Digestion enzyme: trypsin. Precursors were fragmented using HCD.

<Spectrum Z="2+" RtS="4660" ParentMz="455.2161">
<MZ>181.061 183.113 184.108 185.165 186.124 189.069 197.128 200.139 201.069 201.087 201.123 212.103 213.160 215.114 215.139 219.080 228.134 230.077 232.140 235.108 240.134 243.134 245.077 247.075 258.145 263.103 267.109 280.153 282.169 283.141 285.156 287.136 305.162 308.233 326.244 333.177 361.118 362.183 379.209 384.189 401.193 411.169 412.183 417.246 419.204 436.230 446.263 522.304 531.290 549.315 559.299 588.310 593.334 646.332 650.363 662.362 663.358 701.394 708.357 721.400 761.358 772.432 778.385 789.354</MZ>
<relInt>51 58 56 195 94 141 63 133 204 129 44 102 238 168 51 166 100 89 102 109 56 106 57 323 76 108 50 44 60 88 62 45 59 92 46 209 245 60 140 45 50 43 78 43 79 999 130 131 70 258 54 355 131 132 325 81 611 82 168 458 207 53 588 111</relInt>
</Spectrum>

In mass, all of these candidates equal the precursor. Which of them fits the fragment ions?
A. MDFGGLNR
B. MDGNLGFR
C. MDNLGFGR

The peptide is MDNLGFGR (C). A count of matched b and y ions gives 3 for A, 4 for B and 8 for C.

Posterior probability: 99%
Identified fragments:
ion	m/z
NL-28 internal	200.139
y(2)-17	215.114
a(2)	219.080
NL internal	228.134
DN internal	230.077
y(2)	232.140
b(2)	247.075
NLG internal	285.156
b(3)	361.118
y(3)-17	362.183
y(3)	379.209
y(4)-17	419.204
y(4)	436.230
y(5)	549.315
y(6)-17	646.332
y(6)	663.358
y(7)-17	761.358
y(7)	778.385
Probable co-eluting peptide: KHEPVAIGNLER [z=3] - y(3) 417.246, y(4) 531.290, y(5) 588.310, b(6) 662.362, y(6) 701.394, y(7) 772.432